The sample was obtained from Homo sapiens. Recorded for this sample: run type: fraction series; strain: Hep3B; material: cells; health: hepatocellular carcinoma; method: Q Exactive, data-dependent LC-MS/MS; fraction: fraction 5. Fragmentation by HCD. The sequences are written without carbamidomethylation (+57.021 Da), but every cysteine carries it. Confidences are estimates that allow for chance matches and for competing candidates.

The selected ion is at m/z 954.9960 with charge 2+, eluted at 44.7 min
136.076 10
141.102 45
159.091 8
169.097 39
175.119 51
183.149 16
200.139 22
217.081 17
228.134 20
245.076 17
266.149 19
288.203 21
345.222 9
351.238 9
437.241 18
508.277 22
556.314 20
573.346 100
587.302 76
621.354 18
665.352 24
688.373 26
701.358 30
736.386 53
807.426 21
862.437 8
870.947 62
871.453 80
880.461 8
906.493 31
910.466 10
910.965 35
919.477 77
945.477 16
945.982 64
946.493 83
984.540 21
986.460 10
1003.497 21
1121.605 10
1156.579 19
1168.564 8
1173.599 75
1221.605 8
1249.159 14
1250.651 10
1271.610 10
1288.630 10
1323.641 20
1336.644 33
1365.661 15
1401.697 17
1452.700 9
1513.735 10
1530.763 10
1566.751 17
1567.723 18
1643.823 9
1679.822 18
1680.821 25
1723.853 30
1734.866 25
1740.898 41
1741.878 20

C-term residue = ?
Arginine (R)

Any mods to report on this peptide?
Negative.

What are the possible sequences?
APPIELDAVWEDIRER (0.99)

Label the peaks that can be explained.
{"141.102": "a2", "159.091": "imm(W)", "169.097": "b2", "175.119": "y1", "217.081": "internal ED-CO", "245.076": "internal ED", "266.149": "b3", "437.241": "internal PPIE", "508.277": "b5", "556.314": "y4-NH3", "573.346": "y4", "587.302": "y9 2+", "621.354": "b6", "665.352": "internal PPIELD", "688.373": "y5", "701.358": "y11 2+", "736.386": "b7", "807.426": "b8", "862.437": "y14-NH3 2+", "870.947": "y14 2+", "871.453": "y14 2+ iso1", "906.493": "b9", "910.466": "y15-H2O 2+", "910.965": "y15-NH3 2+", "919.477": "y15 2+", "945.982": "precursor-H2O 2+", "946.493": "precursor-NH3 2+", "986.460": "y7-NH3", "1003.497": "y7", "1156.579": "y9-NH3", "1173.599": "y9", "1221.605": "b11", "1271.610": "y10-NH3", "1288.630": "y10", "1336.644": "b12", "1401.697": "y11", "1513.735": "y12-NH3", "1530.763": "y12", "1643.823": "y13", "1723.853": "y14-NH3", "1734.866": "b15", "1740.898": "y14"}

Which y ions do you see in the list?
y1, y4, y5, y7, y9, y10, y11, y12, y13, y14 and y15.